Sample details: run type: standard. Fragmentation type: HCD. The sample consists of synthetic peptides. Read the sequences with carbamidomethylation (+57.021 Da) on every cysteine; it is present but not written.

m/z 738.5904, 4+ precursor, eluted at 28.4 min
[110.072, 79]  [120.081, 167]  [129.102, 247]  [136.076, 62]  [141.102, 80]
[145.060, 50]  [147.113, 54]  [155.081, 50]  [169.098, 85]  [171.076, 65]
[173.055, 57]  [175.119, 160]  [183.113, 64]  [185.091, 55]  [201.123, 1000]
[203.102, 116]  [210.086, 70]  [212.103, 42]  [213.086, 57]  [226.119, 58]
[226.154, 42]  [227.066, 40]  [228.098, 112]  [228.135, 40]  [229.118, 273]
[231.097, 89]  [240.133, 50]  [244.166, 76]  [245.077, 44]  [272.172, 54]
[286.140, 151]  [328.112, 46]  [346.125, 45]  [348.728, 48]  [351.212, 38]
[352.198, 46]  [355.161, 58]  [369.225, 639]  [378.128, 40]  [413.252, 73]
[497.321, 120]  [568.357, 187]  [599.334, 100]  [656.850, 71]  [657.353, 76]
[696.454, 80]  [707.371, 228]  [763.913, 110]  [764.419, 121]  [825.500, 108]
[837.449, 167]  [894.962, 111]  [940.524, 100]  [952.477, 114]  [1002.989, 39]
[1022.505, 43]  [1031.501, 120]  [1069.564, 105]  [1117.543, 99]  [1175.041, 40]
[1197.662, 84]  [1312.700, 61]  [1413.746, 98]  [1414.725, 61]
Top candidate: DLGSTEDGDGTDDFLTDKEDEKAKPPR (very high)
Elemental formula: C122H191N33O52
Calculated monoisotopic mass: 2950.3316 Da
Mass error: +0.3 ppm
Neutral mass: 2950.332 Da
Residues whose order the peaks leave open: D1-L2, S4-E6, G8-D9
Peak labels: 175.119 (y1 +R); 272.172 (y2 +P); 369.225 (y3 +P); 497.321 (y4 +K); 568.357 (y5 +A); 696.454 (y6 +K); 348.728 (y6^2+); 825.500 (y7 +E); 413.252 (y7^2+); 940.524 (y8 +D); 1069.564 (y9 +E); 1197.662 (y10 +K); 599.334 (y10^2+); 1312.700 (y11 +D); 656.850 (y11^2+); 1413.746 (y12 +T); 707.371 (y12^2+); 763.913 (y13^2+ +L); 837.449 (y14^2+ +F); 894.962 (y15^2+ +D); 952.477 (y16^2+ +D); 1002.989 (y17^2+ +T); 1031.501 (y18^2+ +G); 1117.543 (y20^2+ +GD); 1175.041 (y21^2+ +D); 229.118 (b2 +DL); 286.140 (b3 +G); 351.212 (y3-H2O); 352.198 (y3-NH3); 1022.505 (y18-H2O^2+); 355.161 (b4-H2O); 201.123 (a2); 145.060 (int. GS); 173.055 (int. DG); 203.102 (int. TE-CO); 213.086 (int. TE-H2O); 226.154 (int. KP); 227.066 (int. ED-H2O); 231.097 (int. TE); 245.077 (int. ED); 328.112 (int. TED-H2O); 346.125 (int. TED); 378.128 (int. DDF); 120.081 (immonium F); 657.353 (y11^2+ isotope); 764.419 (y13^2+ isotope)